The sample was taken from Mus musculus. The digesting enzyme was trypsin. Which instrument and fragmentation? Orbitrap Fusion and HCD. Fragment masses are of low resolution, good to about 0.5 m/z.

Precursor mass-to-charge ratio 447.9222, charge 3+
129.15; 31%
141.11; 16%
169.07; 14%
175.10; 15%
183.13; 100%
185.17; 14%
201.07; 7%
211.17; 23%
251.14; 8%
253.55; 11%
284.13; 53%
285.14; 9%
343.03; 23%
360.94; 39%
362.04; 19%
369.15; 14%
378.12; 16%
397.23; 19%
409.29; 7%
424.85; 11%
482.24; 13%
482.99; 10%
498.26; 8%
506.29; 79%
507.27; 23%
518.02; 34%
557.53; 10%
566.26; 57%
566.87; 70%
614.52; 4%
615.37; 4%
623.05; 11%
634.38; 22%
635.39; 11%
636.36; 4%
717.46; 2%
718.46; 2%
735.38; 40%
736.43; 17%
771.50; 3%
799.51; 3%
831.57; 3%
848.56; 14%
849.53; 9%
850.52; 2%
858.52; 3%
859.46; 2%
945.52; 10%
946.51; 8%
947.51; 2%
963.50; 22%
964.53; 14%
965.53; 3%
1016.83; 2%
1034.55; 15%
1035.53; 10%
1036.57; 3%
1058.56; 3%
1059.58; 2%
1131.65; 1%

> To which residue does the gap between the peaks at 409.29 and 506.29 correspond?
The step is 97.00; proline (P) has residue mass 97.05 and matches it.

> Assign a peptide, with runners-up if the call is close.
PLPADLTKPFSR (very high, 99%)

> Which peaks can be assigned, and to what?
  175.10 y1
  183.13 a2
  211.17 b2
  253.55 y4²⁺
  378.12 y10³⁺
  409.29 y3
  424.85 y7²⁺
  482.24 y8²⁺
  506.29 y4
  507.27 y4 13C
  518.02 y9²⁺
  557.53 y10-H2O²⁺
  566.26 y10²⁺
  623.05 y11²⁺
  634.38 y5
  635.39 y5 13C
  717.46 y6-H2O
  718.46 y6-NH3
  735.38 y6
  736.43 y6 13C
  848.56 y7
  849.53 y7 13C
  945.52 y8-H2O
  963.50 y8
  964.53 y8 13C
  1034.55 y9
  1035.53 y9 13C
  1131.65 y10

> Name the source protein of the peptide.
RIKEN cDNA 2900026A02 gene (2900026A02Rik, A0A1B0GR85), residues 506 to 517.

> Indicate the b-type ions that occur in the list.
b2.

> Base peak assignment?
The signal at m/z 183.13 is annotated a2: the first 2 residues (PL), charge 1+, minus CO.